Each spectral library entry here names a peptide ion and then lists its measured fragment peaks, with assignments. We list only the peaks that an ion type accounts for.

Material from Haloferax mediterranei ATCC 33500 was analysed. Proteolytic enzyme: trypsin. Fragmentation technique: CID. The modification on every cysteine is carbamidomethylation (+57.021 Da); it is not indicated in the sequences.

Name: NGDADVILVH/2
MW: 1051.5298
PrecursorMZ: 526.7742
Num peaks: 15
87.055 889 a1
88.038 544 D immonium
110.069 225 H immonium
156.075 202 y1
172.070 999 b2
255.145 239 y2
287.098 618 b3
456.132 203 b5-17
481.313 781 y4
517.768 360 p-18(2+)
518.261 194 p-17(2+)
580.385 532 y5
695.404 551 y6
766.450 404 y7
881.460 198 y8
Posterior probability: 99%

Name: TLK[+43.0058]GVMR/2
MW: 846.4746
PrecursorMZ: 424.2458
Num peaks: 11
74.059 137 a1
86.095 516 L/I immonium
175.117 190 y1
187.143 999 a2
215.136 147 b2
405.221 259 y3
415.231 290 p-18(2+)
415.734 349 p-17(2+)
462.251 597 y4
616.313 383 y5-17
633.346 631 y5
Posterior probability: 90%